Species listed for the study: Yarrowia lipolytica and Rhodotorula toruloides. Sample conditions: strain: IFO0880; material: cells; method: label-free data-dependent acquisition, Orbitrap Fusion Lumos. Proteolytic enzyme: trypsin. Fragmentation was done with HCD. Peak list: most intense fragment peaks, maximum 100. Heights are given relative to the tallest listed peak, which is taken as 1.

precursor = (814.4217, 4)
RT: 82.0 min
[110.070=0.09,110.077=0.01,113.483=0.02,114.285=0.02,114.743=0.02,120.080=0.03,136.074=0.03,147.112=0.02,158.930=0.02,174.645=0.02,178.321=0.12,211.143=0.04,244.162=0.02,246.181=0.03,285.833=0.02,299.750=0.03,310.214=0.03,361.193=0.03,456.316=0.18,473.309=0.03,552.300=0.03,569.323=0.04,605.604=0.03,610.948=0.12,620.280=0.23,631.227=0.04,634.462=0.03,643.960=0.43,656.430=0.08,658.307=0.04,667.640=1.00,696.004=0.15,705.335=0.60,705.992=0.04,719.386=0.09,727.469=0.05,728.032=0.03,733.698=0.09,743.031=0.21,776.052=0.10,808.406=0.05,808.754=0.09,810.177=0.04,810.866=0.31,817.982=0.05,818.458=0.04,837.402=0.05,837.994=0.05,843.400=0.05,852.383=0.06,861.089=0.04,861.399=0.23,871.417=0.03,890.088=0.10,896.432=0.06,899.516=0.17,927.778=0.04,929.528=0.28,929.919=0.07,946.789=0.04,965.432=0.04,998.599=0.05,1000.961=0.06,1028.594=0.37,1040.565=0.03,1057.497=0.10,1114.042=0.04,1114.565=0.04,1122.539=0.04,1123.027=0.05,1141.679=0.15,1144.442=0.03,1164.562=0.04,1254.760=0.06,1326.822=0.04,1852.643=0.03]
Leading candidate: REDDDYLFRPPTDTHAALIVDSASLPLVK
Probability: 99%
Chemical formula: C145H228N38O47 | Error: -1.3 ppm | Bond coverage: 13 of 28 | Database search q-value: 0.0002
Fragment assignments:
ion	m/z
y1	147.11
y2	246.18
y4	456.32
y6	656.43
y7	727.47
y9	929.53
y10	1028.59
y11	1141.68
y12	1254.76
y16++	817.98
b5	631.23
b13++	810.87
b15++	929.92
b15+++	620.28
b16++	965.43
b16+++	643.96
b17++	1000.96
b17+++	667.64
b18++	1057.50
b18+++	705.34
b19++	1114.04
b19+++	743.03
b20+++	776.05
b22+++	843.40
b14-H2O++	852.38
LP internal	211.14
PLV internal	310.21
imm H	110.07
imm F	120.08
imm Y	136.07